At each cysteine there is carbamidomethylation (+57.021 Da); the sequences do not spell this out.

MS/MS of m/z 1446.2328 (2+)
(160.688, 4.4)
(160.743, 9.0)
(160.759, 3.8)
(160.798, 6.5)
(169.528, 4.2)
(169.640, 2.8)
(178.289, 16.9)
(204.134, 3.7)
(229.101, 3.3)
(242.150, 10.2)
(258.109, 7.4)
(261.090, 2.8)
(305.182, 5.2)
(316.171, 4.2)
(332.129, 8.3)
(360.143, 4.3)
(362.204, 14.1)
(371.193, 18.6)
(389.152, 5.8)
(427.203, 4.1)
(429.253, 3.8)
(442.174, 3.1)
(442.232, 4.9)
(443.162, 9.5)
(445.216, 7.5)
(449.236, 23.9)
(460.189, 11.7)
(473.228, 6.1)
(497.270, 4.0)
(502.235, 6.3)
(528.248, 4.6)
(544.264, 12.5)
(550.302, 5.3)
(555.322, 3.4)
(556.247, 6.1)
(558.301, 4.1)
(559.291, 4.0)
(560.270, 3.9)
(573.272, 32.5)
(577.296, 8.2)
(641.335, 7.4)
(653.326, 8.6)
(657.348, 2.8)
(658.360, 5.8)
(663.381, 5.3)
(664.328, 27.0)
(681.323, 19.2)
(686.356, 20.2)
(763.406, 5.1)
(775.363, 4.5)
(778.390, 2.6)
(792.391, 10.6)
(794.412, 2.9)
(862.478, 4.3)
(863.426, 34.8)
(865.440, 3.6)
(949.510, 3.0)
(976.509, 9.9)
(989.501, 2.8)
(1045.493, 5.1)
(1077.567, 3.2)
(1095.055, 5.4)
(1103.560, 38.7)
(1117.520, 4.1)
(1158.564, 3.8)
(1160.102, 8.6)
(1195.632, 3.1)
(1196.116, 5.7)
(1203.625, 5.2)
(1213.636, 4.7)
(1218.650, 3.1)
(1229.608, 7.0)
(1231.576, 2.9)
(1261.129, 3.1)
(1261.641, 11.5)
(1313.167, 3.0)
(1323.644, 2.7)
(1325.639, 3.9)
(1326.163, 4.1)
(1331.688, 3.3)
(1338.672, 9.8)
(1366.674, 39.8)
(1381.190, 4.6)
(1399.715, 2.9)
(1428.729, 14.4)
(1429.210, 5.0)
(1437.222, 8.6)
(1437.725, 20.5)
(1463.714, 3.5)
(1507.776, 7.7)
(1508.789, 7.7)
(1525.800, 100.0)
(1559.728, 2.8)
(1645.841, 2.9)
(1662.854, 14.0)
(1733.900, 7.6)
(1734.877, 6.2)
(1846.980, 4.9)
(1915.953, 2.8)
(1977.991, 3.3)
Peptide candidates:
  IQEMALPMMLAHPPQNLIAQSQSGTGK | almost certain, 99%
Mods: none; Elemental formula: C124H207N35O38S3; Mass error: +0.2 ppm; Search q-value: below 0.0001; Protein: ATP-dependent RNA helicase DDX25 (Ddx25, Q9QY15); Protein positions: 124-150; Order taken from the database: I1-Q2, P7-M8, N16-L17, G26-K27
Ions assigned: 204.134 y2, 229.101 internal PM, 242.150 b2, 258.109 internal QE, 261.090 internal EM, 305.182 y3, 316.171 internal MAL, 332.129 internal EMA, 360.143 internal PMM, 362.204 y4, 371.193 b3, 389.152 internal QEM, 449.236 y5, 460.189 internal QEMA, 473.228 internal LPMM, 502.235 b4, 544.264 internal PMMLA, 550.302 internal PPQNL, 556.247 b5-NH3, 559.291 y6-H2O, 560.270 y6-NH3, 573.272 b5, 577.296 y6, 657.348 y13-H2O^2, 658.360 a6, 663.381 internal PPQNLI, 664.328 y7, 681.323 internal PMMLAH, 686.356 b6, 763.406 y15^2, 775.363 y8-NH3, 792.391 y8, 863.426 y9, 976.509 y10, 989.501 y19^2, 1045.493 b9, 1095.055 y21-NH3^2, 1103.560 y21^2, 1158.564 b10, 1160.102 y22^2, 1195.632 y23^2, 1203.625 y12, 1229.608 b11, 1261.129 y24^2, 1331.688 y13, 1338.672 a12, 1366.674 b12, 1381.190 y26-NH3^2, 1428.729 y14, 1437.222 prec-H2O^2, 1437.725 prec-NH3^2, 1463.714 b13, 1507.776 y15-H2O, 1508.789 y15-NH3, 1525.800 y15, 1645.841 y16-NH3, 1662.854 y16, 1733.900 y17, 1846.980 y18, 1915.953 b17, 1977.991 y19

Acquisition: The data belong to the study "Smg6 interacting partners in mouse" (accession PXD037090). The sample derives from Mus musculus. Experimental condition: material: chromatoid body from testis; genotype: control (Smg6 floxed, Ngn3-Cre negative); extract: DDX4 immunoprecipitation (chromatoid body isolation). enzyme=trypsin. The instrument in this experiment was LTQ Orbitrap Elite; ions were fragmented by HCD.